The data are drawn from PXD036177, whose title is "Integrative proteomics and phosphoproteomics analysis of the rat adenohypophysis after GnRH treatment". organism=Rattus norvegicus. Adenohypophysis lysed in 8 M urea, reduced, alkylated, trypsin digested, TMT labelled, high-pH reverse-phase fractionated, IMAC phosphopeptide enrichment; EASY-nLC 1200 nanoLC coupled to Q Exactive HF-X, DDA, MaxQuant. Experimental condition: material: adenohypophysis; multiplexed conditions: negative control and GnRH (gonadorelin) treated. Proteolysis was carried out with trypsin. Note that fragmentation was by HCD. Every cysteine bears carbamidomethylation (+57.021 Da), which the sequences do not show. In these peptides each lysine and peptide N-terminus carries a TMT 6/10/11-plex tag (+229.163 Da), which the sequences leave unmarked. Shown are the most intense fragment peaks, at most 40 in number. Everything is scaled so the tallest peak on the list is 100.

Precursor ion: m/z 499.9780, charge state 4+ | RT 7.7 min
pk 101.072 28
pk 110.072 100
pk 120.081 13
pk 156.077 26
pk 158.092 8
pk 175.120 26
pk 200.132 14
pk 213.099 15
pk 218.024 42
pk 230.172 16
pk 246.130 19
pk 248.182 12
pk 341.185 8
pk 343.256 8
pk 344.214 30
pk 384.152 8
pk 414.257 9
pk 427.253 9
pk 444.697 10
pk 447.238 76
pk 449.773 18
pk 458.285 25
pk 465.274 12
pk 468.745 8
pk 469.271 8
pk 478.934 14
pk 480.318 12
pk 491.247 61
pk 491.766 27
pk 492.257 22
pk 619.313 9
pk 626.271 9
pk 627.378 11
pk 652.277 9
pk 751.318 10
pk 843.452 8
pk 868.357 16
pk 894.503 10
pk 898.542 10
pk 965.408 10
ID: GGM[Oxidation]AGQGSFAHGEHSQGH
How sure: 80%
Could also be: none of these (confidence 20%)
Precursor neutral mass: 1995.883 Da
Labelled peaks: Q immonium = 101.07, H immonium = 110.07, F immonium = 120.08, y1 = 156.08, y2 = 213.10, intact tag = 230.17, b2 = 344.21, b3-CH4SO = 427.25, y8++ = 444.70, b3 = 491.25, b5 = 619.31, y7 = 751.32